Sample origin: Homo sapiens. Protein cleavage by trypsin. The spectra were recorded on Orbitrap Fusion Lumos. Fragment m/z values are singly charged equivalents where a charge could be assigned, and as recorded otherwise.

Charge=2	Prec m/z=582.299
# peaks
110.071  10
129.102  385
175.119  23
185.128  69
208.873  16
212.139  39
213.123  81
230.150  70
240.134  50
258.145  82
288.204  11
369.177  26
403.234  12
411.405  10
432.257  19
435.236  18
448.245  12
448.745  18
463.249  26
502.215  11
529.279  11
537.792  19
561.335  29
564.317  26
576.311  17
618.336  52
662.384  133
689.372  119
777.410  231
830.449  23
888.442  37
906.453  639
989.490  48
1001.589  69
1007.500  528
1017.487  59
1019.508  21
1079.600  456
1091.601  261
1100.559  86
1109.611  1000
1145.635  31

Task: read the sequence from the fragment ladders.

With m/z 582.299 and charge 2+, the precursor has a neutral mass of 1162.583 Da.

y ladder (C-terminus first), start = water + proton (19.018):
y1 175.119: +156.101 = R
y2 288.204: +113.085 = L/I
y(n) 561.335: +273.131 = a gap (could be C(+57.02) + L/I, or S + W, in either order)
y(n) 662.384: +101.049 = T
y(n) 777.410: +115.026 = D
y(n) 906.453: +129.043 = E
y(n) 1007.500: +101.047 = T
Step from the final y ion to the whole peptide (MH+): 156.09 = V with the terminal +57.02

Start at 1.007 (a proton) and follow the b series from the N-terminus:
b2 258.145: +257.138 = a gap (could be E + K, or R + T, in either order)
b4 502.215: +244.070 = a gap (could be D + E, or M(+15.99) + P, in either order)

That gives (+57.02)-VTEDT<gap 273.131>LR; these steps do not settle the rest. L is written for L/I.

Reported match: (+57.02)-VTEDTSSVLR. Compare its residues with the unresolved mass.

The gap of 273.131 is SSV, calculated 273.132.
Whole peptide: calculated 1162.583 Da, measured 1162.583.

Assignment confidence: high
Ions assigned: 129.102 a1; 175.119 y1; 230.150 a2; 240.134 b2-H2O; 258.145 b2; 288.204 y2; 369.177 b3-H2O; 502.215 b4; 561.335 y5; 662.384 y6; 777.410 y7; 888.442 y8-H2O; 906.453 y8; 1007.500 y9